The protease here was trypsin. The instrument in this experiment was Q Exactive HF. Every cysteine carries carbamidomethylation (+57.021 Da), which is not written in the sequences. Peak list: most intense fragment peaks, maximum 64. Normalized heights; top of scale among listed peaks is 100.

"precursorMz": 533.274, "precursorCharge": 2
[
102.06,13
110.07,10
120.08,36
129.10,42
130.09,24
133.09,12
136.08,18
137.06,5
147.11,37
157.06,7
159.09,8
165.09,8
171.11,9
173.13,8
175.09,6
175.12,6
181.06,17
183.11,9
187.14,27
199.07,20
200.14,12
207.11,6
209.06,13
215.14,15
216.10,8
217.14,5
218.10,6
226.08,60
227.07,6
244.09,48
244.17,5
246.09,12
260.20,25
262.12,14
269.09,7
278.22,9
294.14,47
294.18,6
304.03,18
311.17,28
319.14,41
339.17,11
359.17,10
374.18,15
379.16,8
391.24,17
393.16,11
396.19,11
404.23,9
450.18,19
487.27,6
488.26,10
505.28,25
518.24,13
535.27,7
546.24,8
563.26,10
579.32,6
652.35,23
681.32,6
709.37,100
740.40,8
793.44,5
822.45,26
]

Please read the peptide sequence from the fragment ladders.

The precursor at m/z 533.274 with charge 2+ has a neutral mass of 1064.533 Da.

y ladder from the C-terminus, baseline water + proton = 19.018:
y1 147.11: +128.09 = K
y2 260.20: +113.09 = L/I
y3 391.24: +131.04 = M
y4 505.28: +114.04 = N
y5 652.35: +147.07 = F
y6 709.37: +57.02 = G
y7 822.45: +113.08 = L/I
Going from the last y ion to the whole peptide (MH+): 243.09 = a mass that would fit D + Q, or E + N, or G + W

Reading, N- to C-terminus: (243.09 Da)LGFNMLK (unresolved stretches are given as masses). L is written for L/I.

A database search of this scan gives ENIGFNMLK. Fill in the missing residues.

The gap of 243.09 is EN, calculated 243.086.
Peptide mass: 1064.532 Da (calculated).

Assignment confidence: confident
Peak labels: a1 = 102.06, immonium F = 120.08, y1-18 = 129.10, y1-17 = 130.09, y1 = 147.11, int IG = 171.11, a2 = 216.10, int NM-28 = 218.10, b2-18 = 226.08, b2-17 = 227.07, b2 = 244.09, int NM = 246.09, y2 = 260.20, int GFN = 319.14, b3-18 = 339.17, int NML = 359.17, y3 = 391.24, int FNM = 393.16, b4-18 = 396.19, int GFNM = 450.18, y4-18 = 487.27, y4 = 505.28, y5 = 652.35, y6 = 709.37, y7 = 822.45